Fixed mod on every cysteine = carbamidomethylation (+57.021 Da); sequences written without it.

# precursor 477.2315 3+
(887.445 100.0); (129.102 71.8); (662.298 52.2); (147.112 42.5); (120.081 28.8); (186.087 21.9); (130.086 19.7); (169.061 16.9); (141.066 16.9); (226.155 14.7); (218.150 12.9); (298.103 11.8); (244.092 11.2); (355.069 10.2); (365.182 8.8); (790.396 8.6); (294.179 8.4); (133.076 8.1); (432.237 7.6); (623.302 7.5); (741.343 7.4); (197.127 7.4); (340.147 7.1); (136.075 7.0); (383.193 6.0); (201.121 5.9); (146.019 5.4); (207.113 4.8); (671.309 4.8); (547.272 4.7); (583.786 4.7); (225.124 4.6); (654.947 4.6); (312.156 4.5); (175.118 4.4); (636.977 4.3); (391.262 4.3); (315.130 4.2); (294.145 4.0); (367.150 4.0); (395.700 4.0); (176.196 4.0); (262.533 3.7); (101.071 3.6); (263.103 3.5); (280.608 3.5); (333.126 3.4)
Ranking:
1. ANELDPKN(deam)DDVAK (99%)
Modifications: deamidation on N8; Calculated monoisotopic mass: 1428.6733 Da; Precursor error: -0.4 ppm; Matched intensity: 67%
Peak assignments:
(887.445 100.0) y8; (129.102 71.8) y1-H2O; (662.298 52.2) y6; (147.112 42.5) y1; (120.081 28.8) unknown; (186.087 21.9) b2; (130.086 19.7) y1-NH3; (169.061 16.9) b2-NH3; (141.066 16.9) unknown; (226.155 14.7) int(PK); (218.150 12.9) y2; (298.103 11.8) b3-NH3; (244.092 11.2) int(NE); (355.069 10.2) unknown; (365.182 8.8) unknown; (790.396 8.6) y7; (294.179 8.4) unknown; (133.076 8.1) unknown; (432.237 7.6) unknown; (623.302 7.5) unknown; (741.343 7.4) unknown; (197.127 7.4) unknown; (340.147 7.1) unknown; (136.075 7.0) unknown; (383.193 6.0) unknown; (201.121 5.9) y2-NH3; (146.019 5.4) unknown; (207.113 4.8) unknown; (671.309 4.8) y12-NH3^2+; (547.272 4.7) y5; (583.786 4.7) unknown; (225.124 4.6) unknown; (654.947 4.6) unknown; (312.156 4.5) unknown; (175.118 4.4) unknown; (636.977 4.3) unknown; (391.262 4.3) unknown; (315.130 4.2) b3; (294.145 4.0) unknown; (367.150 4.0) unknown; (395.700 4.0) y7^2+; (176.196 4.0) unknown; (262.533 3.7) unknown; (101.071 3.6) unknown; (263.103 3.5) unknown; (280.608 3.5) unknown; (333.126 3.4) unknown

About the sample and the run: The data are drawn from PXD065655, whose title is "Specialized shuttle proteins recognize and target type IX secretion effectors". The sample is from Flavobacterium johnsoniae. The sample: strain: CJ1827 (streptomycin-resistant derivative of ATCC 17061); material: cell lysate; medium: Casitone Yeast Extract (CYE); extract: anti-GFP co-immunoprecipitation after DSSO cross-linking. The sample was digested using trypsin. The instrument in this experiment was Q Exactive Plus. Fragments with a clear isotope pattern were recalculated as singly charged ions.